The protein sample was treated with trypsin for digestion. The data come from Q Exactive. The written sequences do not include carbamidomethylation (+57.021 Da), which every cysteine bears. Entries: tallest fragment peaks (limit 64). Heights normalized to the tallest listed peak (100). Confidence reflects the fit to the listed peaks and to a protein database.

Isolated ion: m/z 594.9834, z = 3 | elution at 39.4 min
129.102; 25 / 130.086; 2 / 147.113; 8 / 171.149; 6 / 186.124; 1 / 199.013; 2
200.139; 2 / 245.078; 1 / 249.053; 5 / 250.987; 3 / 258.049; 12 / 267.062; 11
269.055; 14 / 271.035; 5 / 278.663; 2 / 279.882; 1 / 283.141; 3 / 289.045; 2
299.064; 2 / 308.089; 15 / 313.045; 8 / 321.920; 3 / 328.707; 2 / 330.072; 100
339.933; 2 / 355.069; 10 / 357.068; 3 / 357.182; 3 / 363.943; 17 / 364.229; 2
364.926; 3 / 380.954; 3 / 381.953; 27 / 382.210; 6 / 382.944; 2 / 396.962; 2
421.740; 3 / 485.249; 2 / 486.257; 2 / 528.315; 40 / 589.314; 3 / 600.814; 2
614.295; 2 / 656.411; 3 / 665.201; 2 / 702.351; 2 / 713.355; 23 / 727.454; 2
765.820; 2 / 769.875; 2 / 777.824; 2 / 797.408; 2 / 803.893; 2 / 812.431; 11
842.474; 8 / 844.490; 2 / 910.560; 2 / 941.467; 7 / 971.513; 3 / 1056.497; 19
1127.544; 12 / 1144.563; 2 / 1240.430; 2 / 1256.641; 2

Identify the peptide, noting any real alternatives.
VNRDVEVEDAKPANVK 99%

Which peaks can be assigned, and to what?
528.315 [y5]; 129.102 [y1-H2O]; 713.355 [b6]; 1056.497 [b9]; 1127.544 [b10]; 812.431 [b7]; 842.474 [y8]; 147.113 [y1]; 941.467 [b8]; 382.210 [internal PANV]; 971.513 [y9]; 589.314 [parent-NH3^3]; 421.740 [y8^2]; 283.141 [internal PAN]; 357.182 [b6^2]; 656.411 [y6]; 486.257 [y9^2]; 364.229 [y7^2]; 727.454 [y7]; 328.707 [y6^2]; 130.086 [y1-NH3]; 485.249 [b4]; 186.124 [a2]